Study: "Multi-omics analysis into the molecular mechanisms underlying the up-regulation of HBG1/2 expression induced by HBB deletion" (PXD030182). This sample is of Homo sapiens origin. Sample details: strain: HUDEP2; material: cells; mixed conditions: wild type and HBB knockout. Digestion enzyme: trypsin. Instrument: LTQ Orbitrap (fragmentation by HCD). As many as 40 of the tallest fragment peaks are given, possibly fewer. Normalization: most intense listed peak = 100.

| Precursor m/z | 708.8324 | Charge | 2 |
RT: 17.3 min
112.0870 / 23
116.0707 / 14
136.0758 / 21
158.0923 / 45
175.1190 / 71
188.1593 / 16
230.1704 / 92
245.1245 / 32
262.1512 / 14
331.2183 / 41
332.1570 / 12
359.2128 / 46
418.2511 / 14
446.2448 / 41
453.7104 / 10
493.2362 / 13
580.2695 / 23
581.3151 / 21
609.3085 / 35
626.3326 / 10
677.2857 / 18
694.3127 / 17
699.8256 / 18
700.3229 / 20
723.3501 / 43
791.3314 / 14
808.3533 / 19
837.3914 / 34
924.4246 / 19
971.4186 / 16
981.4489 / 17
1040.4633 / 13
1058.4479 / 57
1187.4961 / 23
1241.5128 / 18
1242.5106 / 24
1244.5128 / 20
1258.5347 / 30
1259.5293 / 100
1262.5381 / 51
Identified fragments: y1+ +R at 175.1190; y2+ +S at 262.1512; y5+ +GSS at 493.2362; y6+ +S at 580.2695; y7+ +N at 694.3127; y8+ +N at 808.3533; y9+ +Y at 971.4186; y10+ +S at 1058.4479; b1+ +(tmt)-E at 359.2128; b2+ +S at 446.2448; b3+ +Y at 609.3085; b4+ +N at 723.3501; b5+ +N at 837.3914; b6+ +S at 924.4246; b7+ +G at 981.4489; y1-NH3+ at 158.0923; y2-NH3+ at 245.1245; y3-NH3+ at 332.1570; y7-NH3+ at 677.2857; y8-NH3+ at 791.3314; a1+ at 331.2183; a2+ at 418.2511; a3+ at 581.3151; prec-H2O++ at 699.8256; prec-NH3++ at 700.3229; R-NH3 immonium at 112.0870; Y immonium at 136.0758; tag ion at 230.1704
Potential peptides:
1. (tmt)-ESYNNSGSSSR, probability 99%
Calculated monoisotopic mass: 1415.6480 Da
Error: +1.6 ppm
Explained intensity: 72%
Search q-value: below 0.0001
From protein: AF4/FMR2 family member 4 (AFF4, Q9UHB7)
Location: 154-164
Taxon: Homo sapiens
Neutral mass: 1415.650 Da
Order not shown by the fragments: none